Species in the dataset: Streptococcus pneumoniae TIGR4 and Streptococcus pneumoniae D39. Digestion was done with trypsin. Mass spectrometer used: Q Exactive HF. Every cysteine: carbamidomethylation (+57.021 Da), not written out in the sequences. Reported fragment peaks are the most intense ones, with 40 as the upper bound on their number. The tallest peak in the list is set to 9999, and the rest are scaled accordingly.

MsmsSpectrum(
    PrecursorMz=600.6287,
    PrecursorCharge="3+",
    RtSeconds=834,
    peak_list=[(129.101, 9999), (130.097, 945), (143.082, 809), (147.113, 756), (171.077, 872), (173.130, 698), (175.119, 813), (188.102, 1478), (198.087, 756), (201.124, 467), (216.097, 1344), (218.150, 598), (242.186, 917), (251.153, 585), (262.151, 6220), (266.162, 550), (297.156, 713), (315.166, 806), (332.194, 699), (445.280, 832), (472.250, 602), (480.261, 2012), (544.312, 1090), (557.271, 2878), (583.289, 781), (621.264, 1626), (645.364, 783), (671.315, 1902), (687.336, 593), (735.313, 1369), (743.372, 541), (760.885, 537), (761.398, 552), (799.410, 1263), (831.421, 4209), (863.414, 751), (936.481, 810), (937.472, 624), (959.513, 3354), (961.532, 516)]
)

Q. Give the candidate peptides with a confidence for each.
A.
1) NTVEKDIHKNPM[+15.9949]DSR (prob. 99%)

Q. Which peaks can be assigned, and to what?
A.
262.15: y2
557.27: y9++
671.32: y6-CH4SO
621.26: y5
188.10: a2
735.31: y6
216.10: b2
799.41: y7-CH4SO
175.12: y1
315.17: b3
198.09: b2-H2O
863.41: y7
297.16: b3-H2O
937.47: b8
687.34: b6
743.37: y12++
Apparently also in the isolation window: LKKGEAELNAK/2 at m/z 600.85, with y1 147.11, y2 218.15, b2 242.19, y3 332.19, y4 445.28, y8 831.42, y9 959.51